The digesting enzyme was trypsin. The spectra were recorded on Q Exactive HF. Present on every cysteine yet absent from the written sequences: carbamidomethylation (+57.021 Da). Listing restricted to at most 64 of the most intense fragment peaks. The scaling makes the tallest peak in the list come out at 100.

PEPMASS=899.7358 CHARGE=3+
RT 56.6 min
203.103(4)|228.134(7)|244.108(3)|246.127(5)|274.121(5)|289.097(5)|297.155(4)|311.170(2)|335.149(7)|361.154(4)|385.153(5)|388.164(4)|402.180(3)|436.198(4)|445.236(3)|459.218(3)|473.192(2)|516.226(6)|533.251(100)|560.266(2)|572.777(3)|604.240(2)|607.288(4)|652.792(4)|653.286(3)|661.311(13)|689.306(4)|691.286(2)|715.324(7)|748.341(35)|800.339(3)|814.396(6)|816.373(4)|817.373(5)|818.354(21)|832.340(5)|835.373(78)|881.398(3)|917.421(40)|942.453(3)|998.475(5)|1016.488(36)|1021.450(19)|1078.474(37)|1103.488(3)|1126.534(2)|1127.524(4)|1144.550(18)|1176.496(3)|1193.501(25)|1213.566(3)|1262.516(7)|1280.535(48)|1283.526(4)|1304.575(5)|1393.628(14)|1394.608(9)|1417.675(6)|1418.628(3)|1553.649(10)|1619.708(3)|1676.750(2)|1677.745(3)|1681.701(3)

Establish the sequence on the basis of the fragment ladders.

The neutral mass of the precursor (m/z 899.7358, 3+) is 2696.186 Da.

Starting from water plus a proton (19.018), the y series reads from the C-terminus:
y2 335.149: +316.131 = perhaps C(+57.02) + R (order unknown)
y3 436.198: +101.049 = T
y4 533.251: +97.053 = P
y5 661.311: +128.060 = Q
y6 748.341: +87.030 = S
y7 835.373: +87.032 = S
y8 1021.450: +186.077 = W
y9 1078.474: +57.024 = G
y10 1193.501: +115.027 = D
y11 1280.535: +87.034 = S
y12 1393.628: +113.093 = L/I
y13 1553.649: +160.021 = C(+57.02)
y14 1681.701: +128.052 = Q
Gap from the last y ion to MH+: 1015.49 = a gap of unknown composition

With a proton (1.007) as the starting point, the b ladder from the N-terminus reads:
b2 203.103: +202.096 = perhaps A + M, or T + T (order unknown)
b? 445.236: +242.133 = perhaps E + L/I, or K + N (order unknown)
b? 560.266: +115.030 = D
b? 689.306: +129.040 = E
b? 818.354: +129.048 = E
b? 917.421: +99.067 = V
b? 1016.488: +99.067 = V
b? 1144.550: +128.062 = Q
b? 1304.575: +160.025 = C(+57.02)
b? 1417.675: +113.100 = L/I
b? 1676.750: +259.075 = a gap of unknown composition

Reading, N- to C-terminus: [202.096][242.133]DEEVVQCLSDGWSSQPT[316.131] (unresolved stretches are given as masses). Mass does not tell L from I, so L stands for either.

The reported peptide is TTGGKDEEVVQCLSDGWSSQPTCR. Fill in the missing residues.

TT accounts for the 202.096 gap (calc. 202.095).
GGK accounts for the 242.133 gap (calc. 242.138).
C[+57.0215]R accounts for the 316.131 gap (calc. 316.132).
The whole peptide comes to 2696.181 Da, against 2696.186 measured.

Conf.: firm, 99%
Interpreted peaks: 335.15 (y2 +CR), 436.20 (y3 +T), 533.25 (y4 +P), 661.31 (y5 +Q), 748.34 (y6 +S), 835.37 (y7 +S), 1021.45 (y8 +W), 1078.47 (y9 +G), 1193.50 (y10 +D), 1280.54 (y11 +S), 1393.63 (y12 +L), 1553.65 (y13 +C), 1681.70 (y14 +Q), 203.10 (b2 +TT), 445.24 (b5 +GGK), 560.27 (b6 +D), 689.31 (b7 +E), 818.35 (b8 +E), 917.42 (b9 +V), 459.22 (b9^2+), 1016.49 (b10 +V), 1144.55 (b11 +Q), 572.78 (b11^2+), 1304.58 (b12 +C), 652.79 (b12^2+), 1417.68 (b13 +L), 1619.71 (b15 +SD), 1676.75 (b16 +G), 516.23 (y4-17), 817.37 (y7-18), 1262.52 (y11-18), 800.34 (b8-18), 998.48 (b10-18), 1126.53 (b11-18), 1127.52 (b11-17), 228.13 (int(VQ)), 244.11 (int(GW)), 246.13 (int(CL-28)), 274.12 (int(CL)), 289.10 (int(QC)), 361.15 (int(CLS)), 388.16 (int(VQC)), 402.18 (int(QCL)), 1677.75 (b16 iso1)